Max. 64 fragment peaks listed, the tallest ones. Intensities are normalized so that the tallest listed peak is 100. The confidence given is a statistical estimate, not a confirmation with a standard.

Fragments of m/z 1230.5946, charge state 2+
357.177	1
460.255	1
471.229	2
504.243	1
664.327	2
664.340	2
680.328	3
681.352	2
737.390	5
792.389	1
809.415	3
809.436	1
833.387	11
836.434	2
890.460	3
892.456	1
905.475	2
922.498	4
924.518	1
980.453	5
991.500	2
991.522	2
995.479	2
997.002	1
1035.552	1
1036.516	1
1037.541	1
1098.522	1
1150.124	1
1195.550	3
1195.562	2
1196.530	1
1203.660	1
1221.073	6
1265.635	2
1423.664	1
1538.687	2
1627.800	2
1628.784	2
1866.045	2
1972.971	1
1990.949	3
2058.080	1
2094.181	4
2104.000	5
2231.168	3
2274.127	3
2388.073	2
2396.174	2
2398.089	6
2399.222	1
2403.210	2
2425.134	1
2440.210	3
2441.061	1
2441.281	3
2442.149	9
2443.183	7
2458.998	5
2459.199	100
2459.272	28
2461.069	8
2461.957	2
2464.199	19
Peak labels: y4 460.255, y7 +PEM(ox) 833.387, y8 +F 980.453, y10 +TN 1195.550, y12 +EV 1423.664, y13 +D 1538.687, y17^2 995.479, y18 +N 2104.000, y20 +GL 2274.127, b4 357.177, b5 +N 471.229, b7 +PI 681.352, b8 +Q 809.415, b9 +I 922.498, b10 +D 1037.541, b12 +EV 1265.635, b15 +TNF 1627.800, y17-NH3 1972.971, b7-NH3 664.327, b8-NH3 792.389, b9-NH3 905.475
Best match: DAGLNPIQIDEVTNFPEM(ox)LDGR, 99%
Formula: C105H166N28O38S
Calculated mass: 2459.1639 Da
Mass error: +4.4 ppm
Protein: Bifunctional purine biosynthesis protein PurH (purH, A0A3M7LAK7)
Taxon: Chryseobacterium nematophagum
Order taken from the database: D1-A2, G3-L4, P6-I7, E11-V12, T13-N14, P16-M18, L19-R22

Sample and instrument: Derived from Chryseobacterium nematophagum. The protease here was trypsin. Acquisition instrument: timsTOF HT.